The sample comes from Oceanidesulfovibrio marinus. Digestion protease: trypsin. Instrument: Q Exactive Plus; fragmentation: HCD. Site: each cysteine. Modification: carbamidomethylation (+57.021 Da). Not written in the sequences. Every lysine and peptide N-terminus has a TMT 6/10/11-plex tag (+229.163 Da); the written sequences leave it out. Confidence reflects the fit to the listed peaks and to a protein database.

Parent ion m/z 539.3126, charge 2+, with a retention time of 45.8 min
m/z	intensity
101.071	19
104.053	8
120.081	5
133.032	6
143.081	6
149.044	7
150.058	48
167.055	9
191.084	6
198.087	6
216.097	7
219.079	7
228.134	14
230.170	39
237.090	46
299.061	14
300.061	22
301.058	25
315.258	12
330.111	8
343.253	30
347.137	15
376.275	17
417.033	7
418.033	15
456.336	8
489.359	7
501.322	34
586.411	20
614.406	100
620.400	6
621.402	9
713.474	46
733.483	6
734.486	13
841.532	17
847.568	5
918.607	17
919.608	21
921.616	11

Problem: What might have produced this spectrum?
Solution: LTGIVQSM [99%]

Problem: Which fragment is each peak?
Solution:
immonium Q: 101.07
immonium M: 104.05
y1: 150.06
int(QS-H2O): 198.09
int(QS): 216.10
y2-H2O: 219.08
int(VQ): 228.13
whole tag: 230.17
y2: 237.09
a1: 315.26
b1: 343.25
y3-H2O: 347.14
b3: 501.32
a4: 586.41
b4: 614.41
b5: 713.47
b6: 841.53